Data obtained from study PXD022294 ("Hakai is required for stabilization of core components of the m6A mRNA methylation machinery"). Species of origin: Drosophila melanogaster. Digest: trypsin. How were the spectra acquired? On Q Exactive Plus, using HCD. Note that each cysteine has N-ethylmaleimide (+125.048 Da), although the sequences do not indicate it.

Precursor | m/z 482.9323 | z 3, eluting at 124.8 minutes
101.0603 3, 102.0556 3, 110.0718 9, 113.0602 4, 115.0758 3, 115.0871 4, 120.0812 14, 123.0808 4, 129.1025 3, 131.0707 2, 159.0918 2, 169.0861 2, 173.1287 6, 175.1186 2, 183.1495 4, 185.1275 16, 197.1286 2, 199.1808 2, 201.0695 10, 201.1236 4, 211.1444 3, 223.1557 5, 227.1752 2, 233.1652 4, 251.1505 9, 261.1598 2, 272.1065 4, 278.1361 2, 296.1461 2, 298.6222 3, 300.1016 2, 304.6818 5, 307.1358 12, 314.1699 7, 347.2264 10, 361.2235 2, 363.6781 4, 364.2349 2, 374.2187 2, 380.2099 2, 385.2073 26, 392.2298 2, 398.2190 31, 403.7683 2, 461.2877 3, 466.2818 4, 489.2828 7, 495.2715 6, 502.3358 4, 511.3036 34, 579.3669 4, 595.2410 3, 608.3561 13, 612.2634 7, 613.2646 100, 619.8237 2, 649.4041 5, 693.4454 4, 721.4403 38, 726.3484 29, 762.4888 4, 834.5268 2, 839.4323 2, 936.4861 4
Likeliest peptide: FIHIPLICAER[Label:13C(6)15N(4)] [99%]
Mods: a heavy SILAC label on R11; Molecular formula: C61[13C]6H105N13[15N]4O16S; Calculated mass: 1445.7729 Da; Intensity explained: 77%; Backbone bonds with an ion: 9 of 10; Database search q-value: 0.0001; Source protein: Signal recognition particle subunit SRP68 (Srp68, Q9VSS2); Neutral mass: 1445.775 Da
Ions assigned: y_1 = 185.1275, y_2 = 314.1699, y_3 = 385.2073, y_4 = 613.2646, y_4^2+ = 307.1358, y_5 = 726.3484, y_5^2+ = 363.6781, y_6 = 839.4323, y_7 = 936.4861, b_2 = 261.1598, b_3 = 398.2190, b_4 = 511.3036, b_5 = 608.3561, b_5^2+ = 304.6818, b_6 = 721.4403, b_6^2+ = 361.2235, b_7 = 834.5268, y_4-NH3^2+ = 298.6222, b_3-H2O = 380.2099, a_2 = 233.1652, a_6 = 693.4454, internal-IP-CO = 183.1495, internal-LI-CO = 199.1808, internal-IP = 211.1444, internal-IH-CO = 223.1557, internal-LI = 227.1752, internal-IH = 251.1505, internal-CA-CO = 272.1065, internal-CA = 300.1016, internal-IHI = 364.2349, internal-IHIP = 461.2877, immonium E = 102.0556, immonium H = 110.0718, immonium F = 120.0812